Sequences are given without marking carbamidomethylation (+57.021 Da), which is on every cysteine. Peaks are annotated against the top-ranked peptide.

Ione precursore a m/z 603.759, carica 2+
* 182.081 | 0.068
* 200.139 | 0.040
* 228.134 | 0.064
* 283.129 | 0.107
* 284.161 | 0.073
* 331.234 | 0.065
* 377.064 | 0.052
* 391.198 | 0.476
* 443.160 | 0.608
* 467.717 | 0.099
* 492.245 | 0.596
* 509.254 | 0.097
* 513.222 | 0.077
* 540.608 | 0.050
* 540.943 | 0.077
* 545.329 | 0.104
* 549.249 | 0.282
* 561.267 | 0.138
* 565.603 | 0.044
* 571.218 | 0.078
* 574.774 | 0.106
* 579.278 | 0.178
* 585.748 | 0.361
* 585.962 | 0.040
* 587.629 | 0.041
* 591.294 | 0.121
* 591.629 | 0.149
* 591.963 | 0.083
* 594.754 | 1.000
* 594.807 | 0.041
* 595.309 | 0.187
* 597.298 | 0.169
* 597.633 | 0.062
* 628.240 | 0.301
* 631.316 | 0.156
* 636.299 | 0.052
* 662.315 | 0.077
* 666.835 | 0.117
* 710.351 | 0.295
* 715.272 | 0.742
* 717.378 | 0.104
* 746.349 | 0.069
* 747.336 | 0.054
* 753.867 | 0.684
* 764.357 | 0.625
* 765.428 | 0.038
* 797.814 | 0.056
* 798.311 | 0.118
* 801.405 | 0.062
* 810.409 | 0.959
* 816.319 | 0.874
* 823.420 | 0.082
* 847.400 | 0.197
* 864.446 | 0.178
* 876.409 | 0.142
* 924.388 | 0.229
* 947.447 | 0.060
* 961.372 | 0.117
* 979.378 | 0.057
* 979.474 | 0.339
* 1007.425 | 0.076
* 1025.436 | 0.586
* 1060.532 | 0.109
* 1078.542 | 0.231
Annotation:
m/z 182.081: y(1)
m/z 283.129: y(2)
m/z 443.160: y(3)
m/z 571.218: y(4)
m/z 628.240: y(5)
m/z 715.272: y(6)
m/z 816.319: y(7)
m/z 979.378: y(8)
m/z 228.134: b(2)
m/z 391.198: b(3)
m/z 492.245: b(4)
m/z 579.278: b(5)
m/z 636.299: b(6)
m/z 764.357: b(7)
m/z 924.388: b(8)
m/z 1025.436: b(9)
m/z 798.311: y(7)-H2O
m/z 961.372: y(8)-H2O
m/z 561.267: b(5)-H2O
m/z 746.349: b(7)-H2O
m/z 747.336: b(7)-NH3
m/z 1007.425: b(9)-H2O
m/z 200.139: a(2)
m/z 594.754: prec-H2O²⁺
Sequence: NLYTSGQCTY 0.99
PTMs: only the fixed ones
Calculated mass: 1205.5023 Da
Matched intensity: 54%
Cleavages seen: 8 of 9
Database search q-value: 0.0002
Termini: one end was not made by the enzyme
Residues the ladder does not order: N1-L2

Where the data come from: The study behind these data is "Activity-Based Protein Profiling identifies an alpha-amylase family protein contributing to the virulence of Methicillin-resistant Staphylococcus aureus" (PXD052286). Material from Staphylococcus aureus was analysed. Sample details: strain: USA300 JE2; material: cells; medium: tryptic soy agar with 100 mM MgCl2; time: 24 h growth; extract: streptavidin enrichment of probe-labelled proteins. For digestion, trypsin was used. Spectra were recorded on LTQ Orbitrap using CID fragmentation.